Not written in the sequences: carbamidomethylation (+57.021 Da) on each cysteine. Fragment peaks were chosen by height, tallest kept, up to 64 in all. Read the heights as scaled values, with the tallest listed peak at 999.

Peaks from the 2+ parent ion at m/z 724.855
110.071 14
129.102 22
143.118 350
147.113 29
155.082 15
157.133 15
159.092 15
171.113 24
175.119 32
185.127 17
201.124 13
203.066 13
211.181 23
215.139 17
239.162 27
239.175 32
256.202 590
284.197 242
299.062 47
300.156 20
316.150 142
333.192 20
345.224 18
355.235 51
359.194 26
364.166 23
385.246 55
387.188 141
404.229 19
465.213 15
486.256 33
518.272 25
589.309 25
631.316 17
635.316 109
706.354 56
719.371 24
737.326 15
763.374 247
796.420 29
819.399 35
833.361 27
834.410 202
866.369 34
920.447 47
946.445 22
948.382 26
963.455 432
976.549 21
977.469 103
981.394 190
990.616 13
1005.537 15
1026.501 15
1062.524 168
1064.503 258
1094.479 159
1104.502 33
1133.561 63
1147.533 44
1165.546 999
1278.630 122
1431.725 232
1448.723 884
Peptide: SDLAVEAGAPYAER - 0.99
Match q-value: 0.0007 | Protein match: Immunoglobulin superfamily member 8 (IGSF8, Q969P0) | Location: 224-237 | Observed mass: 1447.695 Da | Residues the ladder does not order: S1-D2, P10-E13
Peak assignments:
110.071 14 ?
129.102 22 ?
143.118 350 ?
147.113 29 ?
155.082 15 ?
157.133 15 ?
159.092 15 ?
171.113 24 ?
175.119 32 y1+
185.127 17 ?
201.124 13 ?
203.066 13 b2+
211.181 23 ?
215.139 17 ?
239.162 27 ?
239.175 32 ?
256.202 590 ?
284.197 242 int. LAV
299.062 47 ?
300.156 20 int. DLA
316.150 142 b3+
333.192 20 ?
345.224 18 ?
355.235 51 ?
359.194 26 a4+
364.166 23 ?
385.246 55 ?
387.188 141 b4+
404.229 19 ?
465.213 15 ?
486.256 33 b5+
518.272 25 ?
589.309 25 ?
631.316 17 ?
635.316 109 y5+
706.354 56 y6+
719.371 24 ?
737.326 15 ?
763.374 247 y7+
796.420 29 ?
819.399 35 ?
833.361 27 ?
834.410 202 y8+
866.369 34 ?
920.447 47 ?
946.445 22 ?
948.382 26 ?
963.455 432 y9+
976.549 21 ?
977.469 103 ?
981.394 190 ?
990.616 13 ?
1005.537 15 ?
1026.501 15 ?
1062.524 168 y10+
1064.503 258 ?
1094.479 159 ?
1104.502 33 ?
1133.561 63 y11+
1147.533 44 ?
1165.546 999 ?
1278.630 122 ?
1431.725 232 ?
1448.723 884 ?

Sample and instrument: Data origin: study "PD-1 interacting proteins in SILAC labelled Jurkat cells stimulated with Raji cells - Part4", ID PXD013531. The sample derives from Homo sapiens. Sample conditions: strain: Jurkat T cells with heavy-labelled Raji B cells; material: PD-1-OST affinity-purified complexes from cell lysate; extract: Strep-Tactin affinity purification. Protein cleavage by trypsin. The instrument in this experiment was Orbitrap Fusion Lumos. Processing: isotope clusters collapsed and converted to charge 1; other peaks left as measured.